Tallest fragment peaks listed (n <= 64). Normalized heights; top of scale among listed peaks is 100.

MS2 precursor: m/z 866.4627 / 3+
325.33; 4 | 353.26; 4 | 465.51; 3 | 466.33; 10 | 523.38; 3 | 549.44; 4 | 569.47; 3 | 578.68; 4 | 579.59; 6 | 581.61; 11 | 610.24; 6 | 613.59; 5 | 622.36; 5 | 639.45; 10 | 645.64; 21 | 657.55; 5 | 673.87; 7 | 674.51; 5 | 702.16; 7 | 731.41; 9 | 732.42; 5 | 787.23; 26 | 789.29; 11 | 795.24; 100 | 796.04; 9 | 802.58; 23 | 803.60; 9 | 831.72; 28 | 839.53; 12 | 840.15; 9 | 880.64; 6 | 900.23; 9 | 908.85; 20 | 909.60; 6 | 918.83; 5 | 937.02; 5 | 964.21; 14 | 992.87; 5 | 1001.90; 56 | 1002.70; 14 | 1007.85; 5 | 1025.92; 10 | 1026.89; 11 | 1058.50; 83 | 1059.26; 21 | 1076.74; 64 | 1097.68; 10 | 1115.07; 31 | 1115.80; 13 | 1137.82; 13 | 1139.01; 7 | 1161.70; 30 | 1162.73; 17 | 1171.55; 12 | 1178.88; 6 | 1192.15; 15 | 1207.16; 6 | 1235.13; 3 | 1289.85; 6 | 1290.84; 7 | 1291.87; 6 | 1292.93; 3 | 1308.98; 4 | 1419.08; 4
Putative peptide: QGALLLEQD[Carbamidomethyl]GIIKPWM[Oxidation]GGEISLR
P(correct): 50%
Alternatives: QGALLLE[Carbamidomethyl]QDGIIKPWM[Oxidation]GGEISLR (25%); something else (25%)
Precursor neutral mass: 2596.366 Da
Identified fragments (first sequence):
325.33; 4 ? | 353.26; 4 b4-NH3 | 465.51; 3 ? | 466.33; 10 b5-NH3 | 523.38; 3 ? | 549.44; 4 ? | 569.47; 3 ? | 578.68; 4 ? | 579.59; 6 ? | 581.61; 11 y10^2 | 610.24; 6 ? | 613.59; 5 ? | 622.36; 5 ? | 639.45; 10 ? | 645.64; 21 y11^2 | 657.55; 5 ? | 673.87; 7 ? | 674.51; 5 y6 | 702.16; 7 y12^2 | 731.41; 9 y7 | 732.42; 5 y7 iso1 | 787.23; 26 y14^2 | 789.29; 11 ? | 795.24; 100 ? | 796.04; 9 ? | 802.58; 23 ? | 803.60; 9 ? | 831.72; 28 ? | 839.53; 12 ? | 840.15; 9 ? | 880.64; 6 ? | 900.23; 9 ? | 908.85; 20 ? | 909.60; 6 ? | 918.83; 5 ? | 937.02; 5 y16^2 | 964.21; 14 ? | 992.87; 5 ? | 1001.90; 56 y17^2 | 1002.70; 14 ? | 1007.85; 5 ? | 1025.92; 10 ? | 1026.89; 11 ? | 1058.50; 83 y18^2 | 1059.26; 21 ? | 1076.74; 64 ? | 1097.68; 10 ? | 1115.07; 31 y19^2 | 1115.80; 13 ? | 1137.82; 13 ? | 1139.01; 7 ? | 1161.70; 30 y10 | 1162.73; 17 y10 iso1 | 1171.55; 12 y20^2 | 1178.88; 6 ? | 1192.15; 15 ? | 1207.16; 6 ? | 1235.13; 3 y22^2 | 1289.85; 6 y11 | 1290.84; 7 ? | 1291.87; 6 ? | 1292.93; 3 ? | 1308.98; 4 ? | 1419.08; 4 ?

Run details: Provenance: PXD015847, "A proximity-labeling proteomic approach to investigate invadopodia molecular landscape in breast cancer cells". Taxonomy: Homo sapiens. Conditions of this sample: strain: MDA-MB-231; material: cells; extract: avidin pulldown of biotinylated proteins. The proteins had been digested by trypsin. Measurements were performed with LTQ Orbitrap Velos as the instrument. MS2 resolution: low (0.5 m/z tolerance).